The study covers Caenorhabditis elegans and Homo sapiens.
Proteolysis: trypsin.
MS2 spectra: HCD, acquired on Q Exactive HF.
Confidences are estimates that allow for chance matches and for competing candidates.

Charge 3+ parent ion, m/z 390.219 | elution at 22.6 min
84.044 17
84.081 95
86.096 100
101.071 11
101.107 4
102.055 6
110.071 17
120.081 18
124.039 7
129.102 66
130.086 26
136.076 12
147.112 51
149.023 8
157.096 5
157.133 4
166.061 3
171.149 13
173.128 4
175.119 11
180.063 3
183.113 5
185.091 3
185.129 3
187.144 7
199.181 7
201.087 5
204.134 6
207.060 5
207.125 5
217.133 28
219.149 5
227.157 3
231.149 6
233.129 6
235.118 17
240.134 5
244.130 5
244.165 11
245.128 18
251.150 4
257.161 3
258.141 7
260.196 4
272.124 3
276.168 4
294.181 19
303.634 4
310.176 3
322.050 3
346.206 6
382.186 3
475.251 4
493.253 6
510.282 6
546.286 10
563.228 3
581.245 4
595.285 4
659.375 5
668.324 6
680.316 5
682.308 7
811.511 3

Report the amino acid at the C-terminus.
Lysine, K.

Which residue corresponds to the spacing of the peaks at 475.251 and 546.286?
The difference is 71.035, which corresponds to alanine (A), residue mass 71.037.

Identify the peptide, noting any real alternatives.
KFPHLAEAQK, 0.99

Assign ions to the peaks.
imm E-H2O (84.044), imm K-NH3 (84.081), imm L/I (86.096), imm Q (101.071), a1 (101.107), imm E (102.055), imm H (110.071), imm F (120.081), y1-H2O (129.102), y1-NH3 (130.086), y1 (147.112), y2-H2O (257.161), y2-NH3 (258.141), int AEA (272.124), b2 (276.168), y3 (346.206), int FPH (382.186), y4 (475.251), b4-NH3 (493.253), b4 (510.282), y5 (546.286), y6 (659.375)

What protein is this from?
Large ribosomal subunit protein uL29m (MRPL47, Q9HD33, Homo sapiens), residues 237 to 246.

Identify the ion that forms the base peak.
Ion: imm L/I. m/z: 86.096. Corresponds to the immonium ion of leucine or isoleucine.

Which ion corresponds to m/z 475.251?
The m/z 475.251 peak is y4, meaning the last 4 residues (EAQK), charge 1+.